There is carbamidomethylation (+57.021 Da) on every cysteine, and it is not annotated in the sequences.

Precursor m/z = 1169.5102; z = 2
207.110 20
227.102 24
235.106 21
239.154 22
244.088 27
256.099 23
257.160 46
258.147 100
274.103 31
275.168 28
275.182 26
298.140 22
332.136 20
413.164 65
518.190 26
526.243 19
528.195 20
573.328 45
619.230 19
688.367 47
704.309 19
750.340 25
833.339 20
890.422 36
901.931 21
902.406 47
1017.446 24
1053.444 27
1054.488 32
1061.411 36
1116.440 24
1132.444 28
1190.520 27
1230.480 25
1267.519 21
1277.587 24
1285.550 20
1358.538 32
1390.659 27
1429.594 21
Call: ADSFDPEADLSHYSDDGAAVQK
Match confidence: 0.99
Could also be: none
Modified residues: none | Chemical formula: C99H144N26O40 | Calculated mass: 2337.0033 Da | Explained intensity: 51% | Residues the ladder does not order: A1-S3, F4-D5, P6-A8, S14-D15, G17-V20, Q21-K22
Ions assigned: y2-NH3+ 258.147 | internal-DPEA 413.164 | y7+ 688.367 | y2-H2O+ 257.160 | y6+ 573.328 | y9+ 890.422 | b3+ 274.103 | y2+ 275.168 | y13+ 1390.659 | y11+ 1190.520 | b5-H2O+ 518.190 | y12+ 1277.587 | internal-PEA 298.140 | b12-H2O+ 1267.519 | y17++ 901.931 | b12+ 1285.550 | b8+ 833.339

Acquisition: Source organism: Penaeus vannamei. Sample conditions: material: hemolymph. Proteolysis: trypsin. The experiment used TripleTOF 5600 as its mass spectrometer.